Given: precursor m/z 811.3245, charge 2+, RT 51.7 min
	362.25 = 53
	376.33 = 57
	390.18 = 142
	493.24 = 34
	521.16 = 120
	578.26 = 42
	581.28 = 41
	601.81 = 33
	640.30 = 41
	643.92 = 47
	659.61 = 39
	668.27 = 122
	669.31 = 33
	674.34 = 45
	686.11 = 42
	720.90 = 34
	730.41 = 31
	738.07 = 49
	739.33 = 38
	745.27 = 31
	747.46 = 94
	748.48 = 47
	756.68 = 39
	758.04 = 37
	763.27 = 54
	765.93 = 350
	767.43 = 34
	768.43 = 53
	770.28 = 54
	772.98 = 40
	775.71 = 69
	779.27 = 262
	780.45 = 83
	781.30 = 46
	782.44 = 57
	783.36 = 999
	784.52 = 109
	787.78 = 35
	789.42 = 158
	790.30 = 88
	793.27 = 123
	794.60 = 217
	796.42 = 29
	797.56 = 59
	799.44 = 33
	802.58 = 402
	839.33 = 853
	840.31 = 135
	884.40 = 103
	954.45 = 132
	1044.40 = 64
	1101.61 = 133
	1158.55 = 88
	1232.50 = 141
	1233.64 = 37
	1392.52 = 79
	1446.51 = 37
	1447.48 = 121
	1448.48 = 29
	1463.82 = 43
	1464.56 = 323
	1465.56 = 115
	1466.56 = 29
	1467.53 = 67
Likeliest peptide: (tmt)-C(cam)MFDTC(cam)NC(cam)ER (firm)
Modified residues: a TMT 6/10/11-plex tag on the N-terminus, carbamidomethylation on C1, carbamidomethylation on C6 and carbamidomethylation on C8
Molecular formula: C60[13C]4H101N18[15N]O22S4
Precursor error: -0.7 ppm
Share of listed intensity explained: 55%
Cleavages seen: 8 of 9
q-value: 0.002
Cleavage: one end was not made by the enzyme
Residues the ladder does not order: C8-E9
Matched peaks: 362.25 [a1]; 390.18 [b1]; 493.24 [a2]; 521.16 [b2]; 578.26 [y4]; 640.30 [a3]; 668.27 [b3]; 669.31 [b3 iso1]; 783.36 [b4]; 784.52 [b4 iso1]; 802.58 [precursor-H2O++]; 839.33 [y6]; 840.31 [y6 iso1]; 884.40 [b5]; 954.45 [y7]; 1044.40 [b6]; 1101.61 [y8]; 1158.55 [b7]; 1232.50 [y9]; 1233.64 [y9 iso1]; 1447.48 [b9]; 1448.48 [b9 iso1]

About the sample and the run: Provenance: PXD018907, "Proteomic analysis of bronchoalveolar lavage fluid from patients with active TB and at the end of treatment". The sample material stems from Homo sapiens. Conditions of this sample: material: bronchoalveolar lavage fluid supernatant; mixed groups: active TB pretreatment and end of treatment in one TMT set; extract: albumin and IgG depleted, C18 StageTip fractionated peptides; fraction: fraction 2. The digest was prepared with trypsin. The spectra come from Orbitrap Fusion Lumos, and fragmentation was by CID. Fragment tolerance: 0.5 m/z.